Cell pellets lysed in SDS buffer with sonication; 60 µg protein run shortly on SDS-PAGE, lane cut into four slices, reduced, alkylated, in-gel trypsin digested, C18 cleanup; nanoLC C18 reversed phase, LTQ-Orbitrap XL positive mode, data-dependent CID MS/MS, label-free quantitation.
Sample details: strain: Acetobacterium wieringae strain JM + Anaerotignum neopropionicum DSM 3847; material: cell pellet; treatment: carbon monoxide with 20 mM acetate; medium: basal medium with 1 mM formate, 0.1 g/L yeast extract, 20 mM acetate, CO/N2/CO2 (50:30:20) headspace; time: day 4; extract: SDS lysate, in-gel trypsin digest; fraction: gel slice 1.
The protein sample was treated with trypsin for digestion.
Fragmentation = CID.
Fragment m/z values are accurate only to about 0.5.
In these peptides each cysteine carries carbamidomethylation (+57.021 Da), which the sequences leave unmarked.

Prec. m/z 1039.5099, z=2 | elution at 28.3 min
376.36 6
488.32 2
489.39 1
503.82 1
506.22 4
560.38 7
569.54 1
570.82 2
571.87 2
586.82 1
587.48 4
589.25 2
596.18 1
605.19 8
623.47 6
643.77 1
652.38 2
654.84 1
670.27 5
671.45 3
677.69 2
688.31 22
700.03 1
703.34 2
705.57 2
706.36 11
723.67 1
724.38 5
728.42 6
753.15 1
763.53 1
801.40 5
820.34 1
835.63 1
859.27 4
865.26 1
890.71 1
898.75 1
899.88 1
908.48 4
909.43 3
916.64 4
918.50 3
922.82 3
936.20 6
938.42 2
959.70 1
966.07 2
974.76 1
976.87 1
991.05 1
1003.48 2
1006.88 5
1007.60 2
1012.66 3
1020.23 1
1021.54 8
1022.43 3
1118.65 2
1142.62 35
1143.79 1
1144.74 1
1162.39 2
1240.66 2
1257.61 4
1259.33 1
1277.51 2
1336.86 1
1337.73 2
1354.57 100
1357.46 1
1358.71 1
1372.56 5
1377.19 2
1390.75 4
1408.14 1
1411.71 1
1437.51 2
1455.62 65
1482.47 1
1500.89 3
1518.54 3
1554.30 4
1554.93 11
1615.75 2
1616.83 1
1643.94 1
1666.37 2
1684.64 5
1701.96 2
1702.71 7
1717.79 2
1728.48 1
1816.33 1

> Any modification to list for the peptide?
No.

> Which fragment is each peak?
376.36 y(3); 506.22 b(5)-H2O; 560.38 y(5); 605.19 b(6)-H2O; 623.47 b(6); 670.27 y(6)-H2O; 688.31 y(6); 706.36 b(7)-H2O; 724.38 b(7); 728.42 y(13)^2; 801.40 y(7); 908.48 a(9); 916.64 y(8); 918.50 b(9)-H2O; 938.42 y(17)^2; 1142.62 y(10); 1143.79 y(10) 13C; 1257.61 y(11); 1277.51 b(12); 1354.57 y(12); 1372.56 b(13)-H2O; 1390.75 b(13); 1455.62 y(13); 1518.54 b(14); 1554.93 y(14); 1702.71 b(16); 1717.79 y(15)

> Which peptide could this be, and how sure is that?
TTGTYVTPDPEDIQAINSR, 99%

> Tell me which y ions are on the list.
y3, y5, y6, y7, y8, y10, y11, y12, y13, y14, y15 and y17.